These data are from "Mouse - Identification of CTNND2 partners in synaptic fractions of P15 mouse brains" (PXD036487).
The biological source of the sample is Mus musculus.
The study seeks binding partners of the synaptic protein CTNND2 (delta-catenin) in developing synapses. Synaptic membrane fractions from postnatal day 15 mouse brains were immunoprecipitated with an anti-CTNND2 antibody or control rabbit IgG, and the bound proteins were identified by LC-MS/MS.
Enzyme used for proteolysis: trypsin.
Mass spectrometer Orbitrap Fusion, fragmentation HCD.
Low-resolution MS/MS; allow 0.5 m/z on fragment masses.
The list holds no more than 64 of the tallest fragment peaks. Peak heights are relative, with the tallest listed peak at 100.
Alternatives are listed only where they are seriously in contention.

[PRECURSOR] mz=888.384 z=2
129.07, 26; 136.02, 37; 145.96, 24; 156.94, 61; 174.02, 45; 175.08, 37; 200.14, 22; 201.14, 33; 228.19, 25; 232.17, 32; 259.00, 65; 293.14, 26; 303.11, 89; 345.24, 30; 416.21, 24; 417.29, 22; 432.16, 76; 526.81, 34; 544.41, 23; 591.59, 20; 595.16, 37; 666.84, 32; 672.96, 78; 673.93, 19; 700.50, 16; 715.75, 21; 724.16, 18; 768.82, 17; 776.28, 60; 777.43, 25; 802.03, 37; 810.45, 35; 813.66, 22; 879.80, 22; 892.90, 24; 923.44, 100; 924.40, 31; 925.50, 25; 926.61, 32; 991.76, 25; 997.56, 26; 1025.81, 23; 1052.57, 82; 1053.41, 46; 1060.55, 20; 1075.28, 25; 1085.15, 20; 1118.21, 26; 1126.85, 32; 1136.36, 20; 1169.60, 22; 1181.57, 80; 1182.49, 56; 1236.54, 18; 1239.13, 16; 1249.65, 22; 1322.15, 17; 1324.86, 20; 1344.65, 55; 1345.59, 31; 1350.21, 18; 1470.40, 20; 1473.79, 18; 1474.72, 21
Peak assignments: 232.17 (y2 +GR), 345.24 (y3 +L), 416.21 (y4 +A), 544.41 (y5 +K), 776.28 (y7 +CE), 923.44 (y8 +F), 1052.57 (y9 +E), 526.81 (y9++), 1181.57 (y10 +E), 591.59 (y10++), 1344.65 (y11 +Y), 672.96 (y11++), 1473.79 (y12 +E), 802.03 (y13++ +E), 174.02 (b1 +(+42.01)-M), 303.11 (b2 +E), 432.16 (b3 +E), 595.16 (b4 +Y), 724.16 (b5 +E), 145.96 (a1), 136.02 (Y immonium), 777.43 (y7 13C), 924.40 (y8 13C), 1053.41 (y9 13C), 1182.49 (y10 13C), 1345.59 (y11 13C)
Best hit: (+42.01)-MEEYEEFCEKALGR
Reliability: 0.99
Modified residues: acetylation on the N-terminus
Formula: C76H114N18O27S2
Calculated monoisotopic mass: 1774.7542 Da
Matched intensity: 55%
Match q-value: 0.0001
Source protein: Centriolar coiled-coil protein of 110 kDa (Ccp110, Q7TSH4)
Residues: 1-14
Organism: Mus musculus
Neutral mass: 1774.753 Da